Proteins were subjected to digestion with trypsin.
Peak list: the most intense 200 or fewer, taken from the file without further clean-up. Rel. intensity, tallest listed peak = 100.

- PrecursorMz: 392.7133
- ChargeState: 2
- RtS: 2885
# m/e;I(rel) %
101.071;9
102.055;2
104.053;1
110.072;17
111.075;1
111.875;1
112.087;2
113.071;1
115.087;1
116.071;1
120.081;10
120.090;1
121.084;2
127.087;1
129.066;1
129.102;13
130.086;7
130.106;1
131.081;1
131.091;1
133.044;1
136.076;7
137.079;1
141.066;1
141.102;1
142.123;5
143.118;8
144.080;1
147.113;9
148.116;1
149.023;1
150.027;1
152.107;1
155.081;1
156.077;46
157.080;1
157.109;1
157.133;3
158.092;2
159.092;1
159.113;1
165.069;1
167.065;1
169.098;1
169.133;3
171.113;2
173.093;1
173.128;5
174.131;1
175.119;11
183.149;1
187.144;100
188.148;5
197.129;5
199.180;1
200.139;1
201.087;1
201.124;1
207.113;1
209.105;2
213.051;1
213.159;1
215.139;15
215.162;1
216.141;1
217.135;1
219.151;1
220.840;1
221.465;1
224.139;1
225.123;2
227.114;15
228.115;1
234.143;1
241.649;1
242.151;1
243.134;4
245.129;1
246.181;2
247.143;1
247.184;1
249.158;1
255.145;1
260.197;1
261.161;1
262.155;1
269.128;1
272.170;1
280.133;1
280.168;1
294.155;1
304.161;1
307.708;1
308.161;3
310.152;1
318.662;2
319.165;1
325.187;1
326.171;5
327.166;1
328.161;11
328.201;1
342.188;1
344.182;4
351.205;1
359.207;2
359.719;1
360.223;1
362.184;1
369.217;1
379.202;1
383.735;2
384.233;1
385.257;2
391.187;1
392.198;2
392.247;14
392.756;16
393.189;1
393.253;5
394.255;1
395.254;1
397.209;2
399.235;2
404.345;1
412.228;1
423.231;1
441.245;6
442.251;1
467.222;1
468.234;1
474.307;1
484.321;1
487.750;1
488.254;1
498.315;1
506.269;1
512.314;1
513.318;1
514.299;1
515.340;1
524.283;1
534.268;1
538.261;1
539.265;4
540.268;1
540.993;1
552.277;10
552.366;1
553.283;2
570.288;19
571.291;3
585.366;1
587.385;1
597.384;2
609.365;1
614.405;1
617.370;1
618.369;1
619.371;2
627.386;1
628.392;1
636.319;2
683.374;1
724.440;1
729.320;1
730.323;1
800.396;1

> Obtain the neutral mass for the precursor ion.
783.412 Da [(m/z − 1.00728) × 2].

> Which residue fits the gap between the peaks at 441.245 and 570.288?
Spacing 129.043 -> glutamate (E), residue mass 129.043.

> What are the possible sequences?
TIELTAH
Match confidence: almost certain

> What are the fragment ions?
mz,ion
156.077,y1 +H
227.114,y2 +A
328.161,y3 +T
441.245,y4 +L
570.288,y5 +E
683.374,y6 +I
342.188,y6 2+
215.139,b2 +TI
344.182,b3 +E
209.105,y2-H2O
310.152,y3-H2O
423.231,y4-H2O
552.277,y5-H2O
197.129,b2-H2O
326.171,b3-H2O
187.144,a2
155.081,TA-H2O internal
173.093,TA internal
225.123,IE-H2O internal
243.134,IE internal
102.055,imm. E
110.072,imm. H
111.075,imm. H M+1
157.080,y1 M+1
188.148,a2 M+1
216.141,b2 M+1
228.115,y2 M+1
442.251,y4 M+1
553.283,y5-H2O M+1
571.291,y5 M+1

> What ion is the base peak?
The signal at m/z 187.144 corresponds to a2, namely the first 2 residues (TI), charge 1+, minus CO.